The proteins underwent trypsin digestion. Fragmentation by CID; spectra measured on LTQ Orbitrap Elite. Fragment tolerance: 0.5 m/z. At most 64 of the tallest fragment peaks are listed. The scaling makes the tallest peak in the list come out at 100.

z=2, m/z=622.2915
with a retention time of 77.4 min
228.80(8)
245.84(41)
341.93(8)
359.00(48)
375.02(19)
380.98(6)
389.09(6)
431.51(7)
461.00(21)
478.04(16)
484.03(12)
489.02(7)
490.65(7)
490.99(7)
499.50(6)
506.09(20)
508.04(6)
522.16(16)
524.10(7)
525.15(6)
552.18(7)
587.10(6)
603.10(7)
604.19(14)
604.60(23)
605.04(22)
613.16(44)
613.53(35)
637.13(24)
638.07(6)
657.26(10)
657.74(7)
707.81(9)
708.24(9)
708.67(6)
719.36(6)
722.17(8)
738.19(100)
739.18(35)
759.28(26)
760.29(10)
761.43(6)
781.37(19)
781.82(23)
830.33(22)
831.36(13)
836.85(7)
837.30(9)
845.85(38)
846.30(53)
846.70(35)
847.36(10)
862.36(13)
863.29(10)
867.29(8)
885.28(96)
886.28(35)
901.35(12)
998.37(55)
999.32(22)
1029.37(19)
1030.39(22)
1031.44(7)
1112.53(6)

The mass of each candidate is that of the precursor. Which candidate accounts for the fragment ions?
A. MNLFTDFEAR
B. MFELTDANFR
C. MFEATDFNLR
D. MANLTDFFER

Final answer: A, MNLFTDFEAR. Count the b and y ions that match: 12 for A, 2 for B, 2 for C and 1 for D.

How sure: confident
Interpreted peaks: b2 or y2 (245.84), b3-17 (341.93), b3 (359.00), y3 (375.02), a4 (478.04), b4-17 (489.02), y8-18^2+ (490.65), b4 (506.09), y4 (522.16), precursor-18^2+ (613.16), y5 (637.13), y5 M+1 (638.07), b6 (722.17), y6 (738.19), y6 M+1 (739.18), y7-18 (867.29), y7 (885.28), y7 M+1 (886.28), y8 (998.37), y8 M+1 (999.32), y9 (1112.53)